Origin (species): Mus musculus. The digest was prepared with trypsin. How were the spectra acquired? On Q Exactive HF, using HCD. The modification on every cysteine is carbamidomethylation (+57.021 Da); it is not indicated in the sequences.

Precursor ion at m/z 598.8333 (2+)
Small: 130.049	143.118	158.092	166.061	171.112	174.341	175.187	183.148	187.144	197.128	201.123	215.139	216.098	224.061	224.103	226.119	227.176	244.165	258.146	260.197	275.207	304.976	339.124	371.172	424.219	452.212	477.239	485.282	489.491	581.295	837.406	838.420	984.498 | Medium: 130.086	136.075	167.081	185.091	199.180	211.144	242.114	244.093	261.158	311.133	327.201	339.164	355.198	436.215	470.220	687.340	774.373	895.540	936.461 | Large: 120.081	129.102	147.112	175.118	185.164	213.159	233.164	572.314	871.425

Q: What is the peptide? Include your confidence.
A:
- LVLPSN(deam)SPNVR	high, 99%

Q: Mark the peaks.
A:
y1: 175.118
y4: 485.282
y5: 572.314
y6: 687.340
y7: 774.373
y8: 871.425
y8++: 436.215
b2: 213.159
y1-NH3: 158.092
a2: 185.164

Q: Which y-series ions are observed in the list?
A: y1, y4, y5, y6, y7 and y8.

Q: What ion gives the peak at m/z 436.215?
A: Ion y8++ is the peak at m/z 436.215: the last 8 residues (PSNSPNVR), charge 2+.

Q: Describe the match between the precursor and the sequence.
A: Computed m/z 598.8353, giving -3.4 ppm error.

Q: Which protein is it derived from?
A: Centromere protein C (Cenpc, P49452), residues 693 to 703.